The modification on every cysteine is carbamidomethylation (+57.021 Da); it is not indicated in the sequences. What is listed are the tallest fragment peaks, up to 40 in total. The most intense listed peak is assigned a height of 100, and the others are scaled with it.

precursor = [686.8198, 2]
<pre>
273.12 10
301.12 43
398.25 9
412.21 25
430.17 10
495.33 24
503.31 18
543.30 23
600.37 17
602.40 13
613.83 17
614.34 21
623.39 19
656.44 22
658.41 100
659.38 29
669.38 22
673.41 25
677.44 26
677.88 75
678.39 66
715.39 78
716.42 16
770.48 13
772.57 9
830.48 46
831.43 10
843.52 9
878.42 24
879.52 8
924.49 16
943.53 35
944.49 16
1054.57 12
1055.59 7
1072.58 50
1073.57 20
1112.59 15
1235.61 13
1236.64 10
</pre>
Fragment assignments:
ion	m/z
y3	398.25
y4	495.33
y5	658.41
y7	830.48
y8	943.53
y9	1072.58
y10	1235.61
b2	301.12
b3	430.17
b4	543.30
b5	600.37
b6	715.39
b7	878.42
b9	1112.59
b10²⁺	613.83
y9-H2O	1054.57
b3-H2O	412.21
a2	273.12
precursor-H2O²⁺	677.88
y5 iso1	659.38
b6 iso1	716.42
y7 iso1	831.43
b7 iso1	879.52
y8 iso1	944.49
y9 iso1	1073.57
y10 iso1	1236.64
First choice: HYEIGDYPHNK [0.99]
Modifications: none | Formula: C62H85N17O19 | Calculated mass: 1371.6208 Da | Precursor mass error: +3.1 ppm | Cleavages seen: 10 of 10 | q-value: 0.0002 | From protein: Ferredoxin (BAE27_00960, A0A1E7YR69) | Species: Acidithiobacillus caldus | Measured neutral mass: 1371.625 Da | Order not fixed by the main ion series: none

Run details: Organism(s): Acidithiobacillus caldus. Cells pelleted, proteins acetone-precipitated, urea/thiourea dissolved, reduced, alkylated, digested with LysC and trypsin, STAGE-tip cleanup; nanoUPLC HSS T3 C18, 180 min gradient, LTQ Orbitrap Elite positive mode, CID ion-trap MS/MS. The sample: material: planktonic cells. The sample was digested using trypsin. Source instrument: LTQ Orbitrap Elite. Fragment tolerance: 0.5 m/z.